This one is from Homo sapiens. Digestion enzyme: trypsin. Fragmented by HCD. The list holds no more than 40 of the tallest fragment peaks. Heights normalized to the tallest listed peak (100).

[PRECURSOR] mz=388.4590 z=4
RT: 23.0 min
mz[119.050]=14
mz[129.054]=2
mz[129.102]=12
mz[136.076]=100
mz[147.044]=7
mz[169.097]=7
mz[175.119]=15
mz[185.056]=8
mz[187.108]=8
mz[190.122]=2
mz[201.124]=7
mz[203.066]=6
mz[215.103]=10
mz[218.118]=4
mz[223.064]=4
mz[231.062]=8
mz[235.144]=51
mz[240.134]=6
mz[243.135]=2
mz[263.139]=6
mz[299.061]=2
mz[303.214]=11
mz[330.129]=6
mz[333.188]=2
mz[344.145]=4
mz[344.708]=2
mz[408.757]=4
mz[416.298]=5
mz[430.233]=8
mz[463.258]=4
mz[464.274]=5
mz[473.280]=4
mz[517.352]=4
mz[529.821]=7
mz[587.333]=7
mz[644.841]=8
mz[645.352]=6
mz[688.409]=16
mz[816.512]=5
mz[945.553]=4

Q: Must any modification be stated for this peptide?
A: No.

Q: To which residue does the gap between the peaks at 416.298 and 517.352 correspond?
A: Here the gap is 101.054, a match for threonine (T) with its residue mass of 101.048.

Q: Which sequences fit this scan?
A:
* YVDDIEKGNTIKR (very strong)

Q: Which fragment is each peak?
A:
ion	m/z
immonium Y	136.076
y1	175.119
int VD-CO	187.108
int DD-CO	203.066
int VD	215.103
int DD	231.062
a2	235.144
int IE	243.135
b2	263.139
y2	303.214
int VDD	330.129
int DDI	344.145
y6^2	344.708
y7^2	408.757
y3	416.298
y11^3	430.233
y12^3	463.258
y8-H2O^2	464.274
y8^2	473.280
y4	517.352
y9^2	529.821
y10^2	587.333
y11^2	644.841
y6	688.409
y7	816.512
y8	945.553

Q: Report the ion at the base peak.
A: The ion immonium Y accounts for m/z 136.076: the immonium ion of tyrosine.